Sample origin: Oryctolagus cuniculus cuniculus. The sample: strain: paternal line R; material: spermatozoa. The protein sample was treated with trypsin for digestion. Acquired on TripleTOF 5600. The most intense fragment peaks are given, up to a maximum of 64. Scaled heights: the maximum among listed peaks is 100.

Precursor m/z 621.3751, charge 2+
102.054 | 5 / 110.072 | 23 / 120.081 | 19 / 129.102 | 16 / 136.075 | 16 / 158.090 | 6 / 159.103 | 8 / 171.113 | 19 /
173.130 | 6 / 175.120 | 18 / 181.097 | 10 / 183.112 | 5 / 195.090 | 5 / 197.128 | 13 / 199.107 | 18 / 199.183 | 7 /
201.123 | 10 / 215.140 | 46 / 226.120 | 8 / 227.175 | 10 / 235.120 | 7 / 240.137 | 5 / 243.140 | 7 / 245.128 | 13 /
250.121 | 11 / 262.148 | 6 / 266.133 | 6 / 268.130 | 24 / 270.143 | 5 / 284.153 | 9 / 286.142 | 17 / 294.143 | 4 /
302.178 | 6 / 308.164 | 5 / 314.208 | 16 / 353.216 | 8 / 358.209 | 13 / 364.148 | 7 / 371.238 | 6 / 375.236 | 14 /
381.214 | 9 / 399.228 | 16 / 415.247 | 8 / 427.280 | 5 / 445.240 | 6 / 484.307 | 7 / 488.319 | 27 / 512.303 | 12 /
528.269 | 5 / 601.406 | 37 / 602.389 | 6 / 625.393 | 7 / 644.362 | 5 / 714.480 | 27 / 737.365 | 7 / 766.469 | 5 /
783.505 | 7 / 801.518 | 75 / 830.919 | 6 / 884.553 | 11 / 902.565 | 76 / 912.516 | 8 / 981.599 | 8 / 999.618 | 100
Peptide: EIPTSLLILSR (high)
PTMs: none
Chemical formula: C56H100N14O17
Calculated monoisotopic mass: 1240.7391 Da
Precursor mass error: -2.8 ppm
Explained intensity: 64%
Cleavages seen: 9 of 10
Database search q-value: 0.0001
Protein: Mitochondrial proton/calcium exchanger protein (LOC100346816, G1T6W1)
Protein positions: 438-448
Taxon: Oryctolagus cuniculus
Ions assigned:
102.054 | 5 <a1> / 110.072 | 23 <unassigned> / 120.081 | 19 <unassigned> / 129.102 | 16 <unassigned> / 136.075 | 16 <unassigned> / 158.090 | 6 <y1-NH3> / 159.103 | 8 <unassigned> / 171.113 | 19 <int. PT-CO> /
173.130 | 6 <int. SL-CO> / 175.120 | 18 <y1> / 181.097 | 10 <int. PT-H2O> / 183.112 | 5 <int. SL-H2O> / 195.090 | 5 <unassigned> / 197.128 | 13 <unassigned> / 199.107 | 18 <int. PT> / 199.183 | 7 <unassigned> /
201.123 | 10 <int. SL> / 215.140 | 46 <a2> / 226.120 | 8 <unassigned> / 227.175 | 10 <int. LL> / 235.120 | 7 <unassigned> / 240.137 | 5 <unassigned> / 243.140 | 7 <unassigned> / 245.128 | 13 <y2-NH3> /
250.121 | 11 <unassigned> / 262.148 | 6 <y2> / 266.133 | 6 <unassigned> / 268.130 | 24 <unassigned> / 270.143 | 5 <unassigned> / 284.153 | 9 <unassigned> / 286.142 | 17 <unassigned> / 294.143 | 4 <unassigned> /
302.178 | 6 <unassigned> / 308.164 | 5 <unassigned> / 314.208 | 16 <int. SLL> / 353.216 | 8 <unassigned> / 358.209 | 13 <y3-NH3> / 364.148 | 7 <unassigned> / 371.238 | 6 <unassigned> / 375.236 | 14 <y3> /
381.214 | 9 <unassigned> / 399.228 | 16 <unassigned> / 415.247 | 8 <unassigned> / 427.280 | 5 <unassigned> / 445.240 | 6 <unassigned> / 484.307 | 7 <unassigned> / 488.319 | 27 <y4> / 512.303 | 12 <unassigned> /
528.269 | 5 <b5> / 601.406 | 37 <y5> / 602.389 | 6 <unassigned> / 625.393 | 7 <int. PTSLLI> / 644.362 | 5 <unassigned> / 714.480 | 27 <y6> / 737.365 | 7 <unassigned> / 766.469 | 5 <unassigned> /
783.505 | 7 <y7-H2O> / 801.518 | 75 <y7> / 830.919 | 6 <unassigned> / 884.553 | 11 <y8-H2O> / 902.565 | 76 <y8> / 912.516 | 8 <unassigned> / 981.599 | 8 <y9-H2O> / 999.618 | 100 <y9>